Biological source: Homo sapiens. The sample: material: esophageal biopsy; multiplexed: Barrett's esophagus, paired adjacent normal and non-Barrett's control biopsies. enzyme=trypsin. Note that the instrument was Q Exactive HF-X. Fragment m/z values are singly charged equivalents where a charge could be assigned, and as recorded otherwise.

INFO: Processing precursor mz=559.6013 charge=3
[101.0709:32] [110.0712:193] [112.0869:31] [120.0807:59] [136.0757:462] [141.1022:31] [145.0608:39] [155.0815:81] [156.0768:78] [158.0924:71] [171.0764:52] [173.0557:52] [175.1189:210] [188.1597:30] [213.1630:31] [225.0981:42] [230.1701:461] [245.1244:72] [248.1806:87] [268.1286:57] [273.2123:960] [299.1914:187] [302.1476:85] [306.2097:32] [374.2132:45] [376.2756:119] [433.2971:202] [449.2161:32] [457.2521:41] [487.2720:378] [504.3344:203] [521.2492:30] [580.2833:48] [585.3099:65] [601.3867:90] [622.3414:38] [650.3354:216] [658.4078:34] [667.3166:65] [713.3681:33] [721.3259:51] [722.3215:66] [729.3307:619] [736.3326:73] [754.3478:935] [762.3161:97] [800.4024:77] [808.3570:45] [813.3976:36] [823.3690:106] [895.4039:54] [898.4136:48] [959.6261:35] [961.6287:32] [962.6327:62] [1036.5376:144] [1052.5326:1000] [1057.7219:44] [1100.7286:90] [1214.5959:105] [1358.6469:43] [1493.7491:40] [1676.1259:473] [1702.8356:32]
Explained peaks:
- 175.12: y1 +R
- 374.21: y3 +AQ
- 521.25: y4 +M(ox)
- 487.27: b3 +(tmt)-AAD
- 650.34: b4 +Y
- 813.40: b5 +Y
- 158.09: y1-NH3
- 457.25: y4-CH4SO
- 585.31: y5-CH4SO
- 713.37: y6-CH4SO
- 800.40: y7-CH4SO
- 273.21: a1
- 622.34: a4
- 101.07: immonium Q
- 112.09: immonium R-NH3
- 136.08: immonium Y
- 230.17: whole tag
Top candidate: (tmt)-AADYYSQQM(ox)AQR
Estimated confidence: very high, 99%
Could also be: n/a
Modifications: a TMT 6/10/11-plex tag on the N-terminus and oxidation on M9
Molecular formula: C68[13C]4H110N19[15N]O24S
Calculated monoisotopic mass: 1675.7827 Da
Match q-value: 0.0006
From protein: Guanylate-binding protein 6 (GBP6, Q6ZN66)
Neutral mass: 1675.782 Da
Residues the ladder does not order: A1-D3, S6-Q8, A10-Q11